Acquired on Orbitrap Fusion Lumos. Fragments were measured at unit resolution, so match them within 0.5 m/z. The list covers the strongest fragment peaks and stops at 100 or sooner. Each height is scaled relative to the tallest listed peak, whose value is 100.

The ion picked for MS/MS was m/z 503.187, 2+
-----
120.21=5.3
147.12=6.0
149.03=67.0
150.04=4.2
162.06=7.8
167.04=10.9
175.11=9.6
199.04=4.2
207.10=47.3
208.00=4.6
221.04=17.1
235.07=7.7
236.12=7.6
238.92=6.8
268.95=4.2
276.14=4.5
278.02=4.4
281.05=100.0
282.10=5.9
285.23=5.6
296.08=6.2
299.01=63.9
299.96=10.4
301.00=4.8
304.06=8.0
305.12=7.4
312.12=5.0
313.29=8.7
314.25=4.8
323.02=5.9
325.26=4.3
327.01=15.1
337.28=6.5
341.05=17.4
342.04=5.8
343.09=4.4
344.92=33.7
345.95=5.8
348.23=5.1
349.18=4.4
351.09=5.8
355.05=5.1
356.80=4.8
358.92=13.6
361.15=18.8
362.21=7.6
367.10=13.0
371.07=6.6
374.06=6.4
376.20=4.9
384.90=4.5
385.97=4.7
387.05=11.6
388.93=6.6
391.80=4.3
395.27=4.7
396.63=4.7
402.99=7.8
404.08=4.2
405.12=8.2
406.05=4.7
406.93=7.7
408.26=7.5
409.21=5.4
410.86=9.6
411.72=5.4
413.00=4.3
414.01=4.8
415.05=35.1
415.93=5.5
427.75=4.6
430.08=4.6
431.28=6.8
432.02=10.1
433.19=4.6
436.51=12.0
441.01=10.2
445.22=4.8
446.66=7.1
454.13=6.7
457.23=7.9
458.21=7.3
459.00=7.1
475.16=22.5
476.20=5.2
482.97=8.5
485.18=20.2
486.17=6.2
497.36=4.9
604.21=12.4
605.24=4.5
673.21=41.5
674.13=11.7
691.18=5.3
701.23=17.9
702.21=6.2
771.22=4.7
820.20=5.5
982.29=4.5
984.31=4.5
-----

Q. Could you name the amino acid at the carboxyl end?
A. Arginine (R)

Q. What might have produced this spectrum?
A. {"SFS(+79.97)ENGER": 0.98}

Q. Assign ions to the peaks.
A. {"175.11": "y1", "207.10": "a2", "235.07": "b2", "304.06": "y2 or b3-H3PO4", "361.15": "y3", "374.06": "a3", "410.86": "y7-H3PO4^2+", "457.23": "y4-H2O", "475.16": "y4", "476.20": "y4 iso1", "604.21": "y5 or b6-H3PO4", "673.21": "y6-H3PO4", "674.13": "y6-H3PO4 iso1", "771.22": "y6"}

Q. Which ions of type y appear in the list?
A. y1, y3, y4 and y6.

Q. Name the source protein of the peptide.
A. mRNA decay activator protein ZFP36L2 (Zfp36l2, P23949), residues 125 to 132.